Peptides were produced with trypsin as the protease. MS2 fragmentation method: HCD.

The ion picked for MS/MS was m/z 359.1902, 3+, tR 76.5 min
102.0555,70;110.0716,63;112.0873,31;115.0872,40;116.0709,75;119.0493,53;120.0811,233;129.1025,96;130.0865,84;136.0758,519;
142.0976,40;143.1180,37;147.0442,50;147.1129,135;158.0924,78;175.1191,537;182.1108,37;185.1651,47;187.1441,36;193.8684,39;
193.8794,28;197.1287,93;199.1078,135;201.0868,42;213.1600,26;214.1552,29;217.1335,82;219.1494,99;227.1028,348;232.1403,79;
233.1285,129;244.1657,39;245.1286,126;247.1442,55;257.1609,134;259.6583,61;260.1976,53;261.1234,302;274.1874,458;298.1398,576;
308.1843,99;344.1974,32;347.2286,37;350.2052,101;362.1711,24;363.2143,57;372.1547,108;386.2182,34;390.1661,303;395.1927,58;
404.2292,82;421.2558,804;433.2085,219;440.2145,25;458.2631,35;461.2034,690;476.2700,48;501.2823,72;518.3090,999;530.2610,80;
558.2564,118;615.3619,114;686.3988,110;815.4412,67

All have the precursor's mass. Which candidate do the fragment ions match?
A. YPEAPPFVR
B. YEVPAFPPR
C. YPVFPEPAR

A = YPEAPPFVR. Matching b and y ions: 13 for A, 1 for B and 3 for C.

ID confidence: firm, 99%
Peak labels: 102.0555 = imm(E) | 112.0873 = imm(R-NH3) | 120.0811 = imm(F) | 136.0758 = imm(Y) | 158.0924 = y1-NH3 | 175.1191 = y1 | 199.1078 = PE-CO internal | 201.0868 = EA internal | 217.1335 = PF-CO internal | 219.1494 = FV-CO internal | 227.1028 = PE internal | 233.1285 = a2 | 245.1286 = PF internal | 247.1442 = FV internal | 257.1609 = y2-NH3 | 259.6583 = y4++ | 261.1234 = b2 | 274.1874 = y2 | 298.1398 = PEA internal | 308.1843 = y5++ | 344.1974 = PFV internal | 362.1711 = a3 | 372.1547 = b3-H2O | 390.1661 = b3 | 395.1927 = PEAP internal | 404.2292 = y3-NH3 | 421.2558 = y3 | 433.2085 = a4 | 461.2034 = b4 | 501.2823 = y4-NH3 | 518.3090 = y4 | 530.2610 = a5 | 558.2564 = b5 | 615.3619 = y5 | 686.3988 = y6 | 815.4412 = y7